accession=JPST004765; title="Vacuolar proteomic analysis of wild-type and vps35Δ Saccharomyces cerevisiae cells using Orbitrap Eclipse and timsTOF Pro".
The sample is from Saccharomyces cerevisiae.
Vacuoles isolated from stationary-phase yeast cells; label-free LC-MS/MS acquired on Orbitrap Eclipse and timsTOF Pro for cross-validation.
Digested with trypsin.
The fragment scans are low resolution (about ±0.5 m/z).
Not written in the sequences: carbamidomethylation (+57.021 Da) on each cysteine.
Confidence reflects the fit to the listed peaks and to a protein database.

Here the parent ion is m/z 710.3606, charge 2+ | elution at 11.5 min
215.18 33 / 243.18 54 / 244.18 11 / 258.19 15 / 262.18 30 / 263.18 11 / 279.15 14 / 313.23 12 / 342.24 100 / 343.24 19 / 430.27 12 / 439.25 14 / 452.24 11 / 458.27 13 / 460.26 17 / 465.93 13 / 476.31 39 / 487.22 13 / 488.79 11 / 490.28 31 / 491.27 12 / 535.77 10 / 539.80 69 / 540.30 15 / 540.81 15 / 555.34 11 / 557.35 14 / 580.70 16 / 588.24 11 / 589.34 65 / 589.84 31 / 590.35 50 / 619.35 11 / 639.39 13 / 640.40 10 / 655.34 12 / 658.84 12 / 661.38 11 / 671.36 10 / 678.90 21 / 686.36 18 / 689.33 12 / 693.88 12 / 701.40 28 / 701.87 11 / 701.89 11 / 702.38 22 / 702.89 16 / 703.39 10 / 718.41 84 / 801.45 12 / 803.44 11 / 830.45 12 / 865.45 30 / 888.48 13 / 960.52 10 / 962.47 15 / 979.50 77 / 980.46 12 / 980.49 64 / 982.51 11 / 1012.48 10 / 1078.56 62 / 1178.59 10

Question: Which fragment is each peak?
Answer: 215.18 [a2]; 243.18 [b2]; 262.18 [y2]; 342.24 [b3]; 458.27 [y4-H2O]; 476.31 [y4]; 490.28 [y8++]; 539.80 [y9++]; 555.34 [b5]; 589.34 [y10++]; 718.41 [y6]; 830.45 [b7]; 865.45 [y7]; 962.47 [y8-NH3]; 979.50 [y8]; 980.46 [y8 13C]; 1078.56 [y9]

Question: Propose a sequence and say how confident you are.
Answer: LEVVNM[Oxidation]QNTIDK
How sure: confident, 99%

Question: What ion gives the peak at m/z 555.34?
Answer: The m/z 555.34 peak is b5, meaning the first 5 residues (LEVVN), charge 1+.

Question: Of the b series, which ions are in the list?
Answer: b2, b3, b5 and b7.